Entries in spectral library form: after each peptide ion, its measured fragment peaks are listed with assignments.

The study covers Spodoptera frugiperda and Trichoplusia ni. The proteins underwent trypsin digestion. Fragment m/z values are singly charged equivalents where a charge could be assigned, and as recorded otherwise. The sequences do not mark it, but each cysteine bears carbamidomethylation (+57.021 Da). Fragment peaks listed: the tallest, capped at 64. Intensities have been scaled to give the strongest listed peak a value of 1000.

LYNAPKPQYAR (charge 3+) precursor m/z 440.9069
129.102(291)
130.086(42)
130.438(20)
136.076(451) "immonium Y"
141.102(32)
147.113(134)
158.093(138) "y1-NH3"
172.440(25)
175.119(60) "y1"
178.190(30)
178.240(83)
186.087(39) "internal NA"
211.108(212)
225.656(29)
226.117(28) "internal PQ"
226.156(291) "internal PK"
232.403(32)
244.128(29)
249.160(270) "a2"
260.199(49)
267.754(26)
278.114(127) "internal YN"
278.153(24)
282.144(28)
317.668(55) "y5^2+"
357.249(104)
431.239(38)
445.280(32)
465.761(117) "y8^2+"
485.353(43)
514.774(36)
600.375(51)
634.332(1000) "y5"
671.404(48)
762.424(63) "y6"
859.482(676) "y7"
1044.556(101) "y9"
1207.627(76) "y10"
1272.309(34)
Confidence: firm

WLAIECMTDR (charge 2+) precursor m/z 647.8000
122.603(19)
123.756(23)
127.473(20)
130.065(25)
130.087(24)
136.075(26)
159.092(180) "immonium W"
160.015(20)
167.072(23)
170.060(31)
173.128(30)
175.119(113) "y1"
187.086(27)
200.143(52)
223.883(27)
233.167(29)
240.136(131)
244.956(26)
255.150(140)
272.176(451) "a2"
283.147(35)
283.180(31)
300.171(174) "b2"
310.812(26)
311.171(39)
371.208(134) "b3"
382.208(50)
552.456(36)
586.327(48)
630.255(35)
682.266(111) "y5"
811.306(278) "y6"
842.441(38)
913.479(57)
924.395(301) "y7"
984.507(38)
995.431(1000) "y8"
1108.514(178) "y9"
1139.592(32)
1293.723(90)
Confidence: firm

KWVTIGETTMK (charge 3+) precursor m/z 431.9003
120.081(600)
129.103(133) "y1-H2O"
130.086(68) "y1-NH3"
141.066(56)
147.113(191) "y1"
159.077(63)
167.118(58)
175.120(73)
183.149(37)
185.092(72)
185.129(107)
187.072(105)
187.144(36)
196.145(42)
197.129(35)
226.155(89)
227.102(57)
233.165(734)
244.166(726)
249.148(56) "b4-H2O^2+"
261.160(285)
266.126(69)
278.154(267) "y2"
301.171(70)
316.137(38)
344.016(63)
353.147(45)
355.198(147)
358.143(160)
360.030(59)
361.027(138)
362.027(226)
368.230(75)
371.157(126)
379.204(200) "y3"
386.245(86)
414.251(172) "b3"
423.746(79)
444.215(34)
462.243(65) "y4-H2O"
470.261(468)
480.249(388) "y4"
487.306(71) "a4"
497.288(552) "b4-H2O"
504.281(108)
510.270(89)
514.315(58)
515.298(620) "b4"
545.285(39)
563.296(66)
581.302(36)
583.304(54) "y10^2+"
588.349(69)
591.281(61) "y5-H2O"
601.306(967)
609.291(85) "y5"
623.354(121)
628.382(39) "b5"
648.303(221) "y6-H2O"
666.312(1000) "y6"
685.405(36) "b6"
714.384(115)
735.414(44)
779.393(44) "y7"
Confidence: firm

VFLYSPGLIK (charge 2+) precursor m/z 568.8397
120.073(22)
120.081(407) "immonium F"
125.209(17)
125.829(16)
129.102(42) "y1-H2O"
136.076(39) "immonium Y"
147.113(20) "y1"
169.134(33)
178.209(22)
198.088(188)
219.150(812) "a2"
233.165(118) "internal FL-CO"
247.144(679) "b2"
249.160(79)
260.197(41) "y2"
261.160(42) "internal FL"
268.165(87) "internal PGL"
311.171(85)
327.205(26)
353.256(26)
355.197(28) "internal SPGL"
360.229(92) "b3"
381.252(33) "internal PGLI"
387.433(21)
434.483(26)
527.357(603) "y5"
614.389(440) "y6"
631.348(43)
721.378(24)
759.439(33) "y7-H2O"
777.450(793) "y7"
890.535(1000) "y8"
1037.601(184) "y9"
Confidence: firm

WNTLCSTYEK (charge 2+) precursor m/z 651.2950
129.103(210) "y1-H2O"
130.065(87)
130.087(81) "y1-NH3"
132.081(109)
133.044(49) "immonium C(cam)"
136.076(64) "immonium Y"
143.119(58)
147.113(186) "y1"
159.092(939) "immonium W"
170.060(331)
171.114(52)
187.087(96)
187.145(59)
201.103(50)
214.098(230)
216.099(40) "internal NT"
248.070(33) "internal CS"
256.110(43)
258.145(113) "y2-H2O"
276.156(118) "y2"
284.103(527) "b2-NH3"
301.130(236) "b2"
324.097(78)
331.106(61) "internal CST-H2O"
341.019(42)
341.126(54)
349.116(80) "internal CST"
355.072(65)
359.030(143)
367.140(67)
384.164(48) "b3-H2O"
385.151(82) "b3-NH3"
388.292(37)
402.179(95) "b3"
429.088(60)
439.220(220) "y3"
444.192(39)
452.230(36)
453.208(64)
470.242(77)
494.173(45)
540.267(186) "y4"
568.246(38)
587.359(48)
608.360(44)
627.300(349) "y5"
633.779(115)
641.233(37)
769.317(48) "y6-H2O"
770.310(65) "y6-NH3"
787.330(961) "y6"
828.339(44)
900.414(576) "y7"
900.422(35)
926.399(47)
983.451(103) "y8-H2O"
1001.462(1000) "y8"
1097.498(156) "y9-H2O"
1098.480(200) "y9-NH3"
1115.504(699) "y9"
1122.608(35)
1136.472(38)
1239.541(46)
1284.563(130)
Confidence: firm

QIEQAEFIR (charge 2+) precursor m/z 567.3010
120.080(13) "immonium F"
129.066(67)
129.102(11)
145.097(28)
147.076(14)
147.112(14)
169.133(15)
173.092(18) "internal AE-CO"
175.119(157) "y1"
196.145(207)
197.129(281)
201.088(11) "internal AE"
214.155(285) "a2"
215.137(10)
224.140(87) "b2-H2O"
225.122(66) "b2-NH3"
229.118(12)
240.097(87) "internal EQ-H2O"
242.149(41) "b2"
258.107(38) "internal EQ"
271.175(11) "y2-NH3"
288.203(68) "y2"
294.112(11)
311.134(12)
353.181(52) "b3-H2O"
354.166(55) "b3-NH3"
371.192(46) "b3"
423.151(12)
435.272(202) "y3"
481.239(10) "b4-H2O"
482.225(39) "b4-NH3"
486.297(11)
546.304(31) "y4-H2O"
549.291(17)
553.267(16) "b5-NH3"
563.297(17)
564.315(223) "y4"
635.352(438) "y5"
666.338(12)
681.320(34) "b6-H2O"
721.367(15)
745.399(80) "y6-H2O"
746.380(141) "y6-NH3"
763.411(344) "y6"
828.392(31) "b7-H2O"
857.413(87)
874.444(83) "y7-H2O"
875.431(50) "y7-NH3"
892.453(1000) "y7"
894.477(16)
902.437(12)
1005.538(75) "y8"
1012.807(11)
1115.585(827)
Confidence: firm